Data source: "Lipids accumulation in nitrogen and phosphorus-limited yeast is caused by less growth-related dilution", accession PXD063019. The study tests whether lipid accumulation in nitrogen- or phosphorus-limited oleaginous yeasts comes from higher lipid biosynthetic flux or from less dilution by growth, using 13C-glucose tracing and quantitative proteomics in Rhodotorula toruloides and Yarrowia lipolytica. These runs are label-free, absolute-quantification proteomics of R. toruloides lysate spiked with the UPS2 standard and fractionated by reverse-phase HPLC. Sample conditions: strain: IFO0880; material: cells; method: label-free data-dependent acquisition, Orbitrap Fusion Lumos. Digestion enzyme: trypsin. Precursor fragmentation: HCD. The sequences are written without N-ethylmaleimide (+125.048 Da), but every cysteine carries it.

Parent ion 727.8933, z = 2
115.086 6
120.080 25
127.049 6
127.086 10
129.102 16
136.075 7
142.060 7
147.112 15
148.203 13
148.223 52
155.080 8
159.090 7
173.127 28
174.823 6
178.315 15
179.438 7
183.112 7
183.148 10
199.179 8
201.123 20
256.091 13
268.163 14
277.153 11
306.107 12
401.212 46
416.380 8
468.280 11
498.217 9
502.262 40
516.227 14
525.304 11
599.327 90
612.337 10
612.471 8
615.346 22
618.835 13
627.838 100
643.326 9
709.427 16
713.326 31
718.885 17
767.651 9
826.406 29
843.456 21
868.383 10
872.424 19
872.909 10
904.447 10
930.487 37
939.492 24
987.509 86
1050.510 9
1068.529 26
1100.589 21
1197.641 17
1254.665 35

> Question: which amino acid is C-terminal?
That is arginine (R).

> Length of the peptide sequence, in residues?
Its length is 14 residues.

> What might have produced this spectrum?
SLGPLGSDLLTPER, firm

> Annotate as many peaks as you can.
127.086,internal GP-CO
155.080,internal GP
173.127,a2
183.112,b2-H2O
201.123,b2
268.163,internal LGP
401.212,y3
468.280,b5
502.262,y4
525.304,b6
599.327,y11++
612.337,b7
615.346,y5
618.835,y12-H2O++
627.838,y12++
718.885,p-H2O++
843.456,y7
930.487,y8
987.509,y9
1100.589,y10
1197.641,y11
1254.665,y12

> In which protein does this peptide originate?
Proteophosphoglycan ppg4 (FGENESH: predicted gene_1.511, A0A0K3C826, Rhodotorula toruloides), residues 174 to 187.

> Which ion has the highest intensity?
The ion y12++ gives the peak at m/z 627.838; it corresponds to the last 12 residues (GPLGSDLLTPER), charge 2+.